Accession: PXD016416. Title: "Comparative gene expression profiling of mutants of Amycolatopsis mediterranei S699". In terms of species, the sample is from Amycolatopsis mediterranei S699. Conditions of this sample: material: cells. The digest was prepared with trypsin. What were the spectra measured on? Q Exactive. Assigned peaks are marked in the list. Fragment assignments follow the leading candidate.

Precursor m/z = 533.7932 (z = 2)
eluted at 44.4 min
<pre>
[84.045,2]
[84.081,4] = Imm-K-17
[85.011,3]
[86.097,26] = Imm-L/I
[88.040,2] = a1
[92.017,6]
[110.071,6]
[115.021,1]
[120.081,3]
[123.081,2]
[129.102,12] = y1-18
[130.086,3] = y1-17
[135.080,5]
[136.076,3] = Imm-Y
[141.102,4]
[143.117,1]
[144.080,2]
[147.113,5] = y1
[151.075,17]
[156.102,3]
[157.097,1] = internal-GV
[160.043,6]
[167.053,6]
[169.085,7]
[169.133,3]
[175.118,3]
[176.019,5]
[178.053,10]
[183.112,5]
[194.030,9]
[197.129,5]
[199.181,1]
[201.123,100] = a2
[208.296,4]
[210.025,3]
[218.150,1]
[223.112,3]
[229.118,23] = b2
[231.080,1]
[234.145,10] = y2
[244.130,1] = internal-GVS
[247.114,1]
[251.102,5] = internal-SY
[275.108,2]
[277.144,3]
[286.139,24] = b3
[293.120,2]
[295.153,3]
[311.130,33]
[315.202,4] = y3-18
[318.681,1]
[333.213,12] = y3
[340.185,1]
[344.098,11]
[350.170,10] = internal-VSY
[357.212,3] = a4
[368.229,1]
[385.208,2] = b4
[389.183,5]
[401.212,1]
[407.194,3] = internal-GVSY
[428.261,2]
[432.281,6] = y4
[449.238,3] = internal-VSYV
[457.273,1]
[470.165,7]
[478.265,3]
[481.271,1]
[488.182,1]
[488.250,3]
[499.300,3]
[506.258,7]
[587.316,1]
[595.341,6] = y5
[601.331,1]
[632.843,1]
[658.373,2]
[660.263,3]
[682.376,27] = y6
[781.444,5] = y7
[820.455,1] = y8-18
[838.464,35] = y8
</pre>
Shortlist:
1. DLGVSYVVSK (99%)
PTMs: none | Molecular formula: C48H79N11O16 | Monoisotopic mass: 1065.5706 Da | Precursor error: +1.1 ppm | Backbone bonds with an ion: 8 of 9 | Organism: Amycolatopsis mediterranei | Residues the ladder does not order: D1-L2